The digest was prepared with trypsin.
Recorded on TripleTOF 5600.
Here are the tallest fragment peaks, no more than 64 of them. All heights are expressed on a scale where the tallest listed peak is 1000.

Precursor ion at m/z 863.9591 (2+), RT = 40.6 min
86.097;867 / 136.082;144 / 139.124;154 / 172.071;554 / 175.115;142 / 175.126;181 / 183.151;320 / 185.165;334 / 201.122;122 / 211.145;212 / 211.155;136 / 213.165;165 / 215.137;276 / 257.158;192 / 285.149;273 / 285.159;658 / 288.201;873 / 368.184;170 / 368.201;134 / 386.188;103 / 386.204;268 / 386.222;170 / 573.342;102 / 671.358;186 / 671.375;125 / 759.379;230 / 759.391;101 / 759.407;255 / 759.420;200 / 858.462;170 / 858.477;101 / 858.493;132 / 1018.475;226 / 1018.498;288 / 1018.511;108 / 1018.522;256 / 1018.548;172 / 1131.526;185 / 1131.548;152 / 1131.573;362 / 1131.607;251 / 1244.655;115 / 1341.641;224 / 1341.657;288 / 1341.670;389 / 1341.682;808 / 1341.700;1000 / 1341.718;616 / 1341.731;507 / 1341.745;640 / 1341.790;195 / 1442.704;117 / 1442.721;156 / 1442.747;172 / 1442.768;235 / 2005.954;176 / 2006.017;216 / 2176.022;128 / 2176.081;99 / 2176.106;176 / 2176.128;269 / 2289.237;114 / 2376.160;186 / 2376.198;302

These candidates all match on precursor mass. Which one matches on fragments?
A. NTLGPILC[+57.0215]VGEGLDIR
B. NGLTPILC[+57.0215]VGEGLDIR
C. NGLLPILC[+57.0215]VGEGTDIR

NGLTPILC[+57.0215]VGEGLDIR, labeled B. A count of matched b and y ions gives 10 for A, 13 for B and 4 for C.

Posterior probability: 99%
Peaks accounted for: 86.097 imm L/I, 172.071 b2, 257.158 a3, 285.159 b3, 288.201 y2, 386.204 b4, 573.342 y5, 671.358 y12^2, 759.407 y7, 858.462 y8, 1018.498 y9, 1131.573 y10, 1244.655 y11, 1341.718 y12, 1442.768 y13